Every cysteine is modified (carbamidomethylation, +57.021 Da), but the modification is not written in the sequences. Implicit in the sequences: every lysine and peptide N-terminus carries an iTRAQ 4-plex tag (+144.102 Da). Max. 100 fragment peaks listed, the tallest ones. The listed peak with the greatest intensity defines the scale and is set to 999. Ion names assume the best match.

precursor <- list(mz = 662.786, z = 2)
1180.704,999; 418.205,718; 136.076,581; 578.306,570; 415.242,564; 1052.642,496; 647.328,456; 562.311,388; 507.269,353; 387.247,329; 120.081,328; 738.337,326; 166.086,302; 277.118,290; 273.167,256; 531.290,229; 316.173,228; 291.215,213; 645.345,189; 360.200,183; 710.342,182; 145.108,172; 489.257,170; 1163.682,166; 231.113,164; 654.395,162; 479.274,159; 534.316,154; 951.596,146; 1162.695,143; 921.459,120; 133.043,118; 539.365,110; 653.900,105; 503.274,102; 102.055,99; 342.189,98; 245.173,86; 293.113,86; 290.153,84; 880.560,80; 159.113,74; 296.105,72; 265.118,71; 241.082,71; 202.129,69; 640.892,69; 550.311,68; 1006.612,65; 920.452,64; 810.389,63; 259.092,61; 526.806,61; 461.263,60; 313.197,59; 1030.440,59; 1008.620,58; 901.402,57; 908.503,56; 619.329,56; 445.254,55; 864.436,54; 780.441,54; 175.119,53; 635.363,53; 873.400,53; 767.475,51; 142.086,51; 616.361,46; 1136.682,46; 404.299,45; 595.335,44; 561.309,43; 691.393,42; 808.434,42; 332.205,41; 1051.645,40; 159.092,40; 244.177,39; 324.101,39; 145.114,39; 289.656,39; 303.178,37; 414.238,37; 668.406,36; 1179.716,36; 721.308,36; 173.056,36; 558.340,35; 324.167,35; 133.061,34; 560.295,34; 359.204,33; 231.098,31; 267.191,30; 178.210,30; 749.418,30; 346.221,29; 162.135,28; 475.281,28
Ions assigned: 166.086 y1 +F, 202.129 b1 +G, 273.167 b2 +A, 360.200 b3 +S, 507.269 b4 +F, 578.306 b5 +A, 738.337 b6 +C, 901.402 b7 +Y, 1030.440 b8 +E, 277.118 y2-H2O, 342.189 b3-H2O, 489.257 b4-H2O, 560.295 b5-H2O, 245.173 a2, 332.205 a3, 479.274 a4, 550.311 a5, 710.342 a6, 873.400 a7, 102.055 E immonium, 120.081 F immonium, 133.043 C(cam) immonium, 136.076 Y immonium, 145.108 whole tag
Assignment: GASFACYEEF
Conf.: secure, 99%
Also possible: nothing close
Modified residues: only the fixed ones
Chemical formula: C57[13C]3H81N12[15N]O19S
Monoisotopic mass: 1323.5563 Da
Intensity explained: 34%
Protein: Disintegrin and metalloproteinase domain-containing protein 5 (Adam5, Q3TTE0)
Protein positions: 509-518
Species: Mus musculus
Measured neutral mass: 1323.557 Da
Stretches of unproven order: none

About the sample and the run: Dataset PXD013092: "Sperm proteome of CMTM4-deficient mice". Taxonomy: Mus musculus. Recorded for this sample: material: sperm; itraq mix: Cmtm4 knockout and wild type. Proteolysis was carried out with trypsin. For these measurements the instrument was Q Exactive.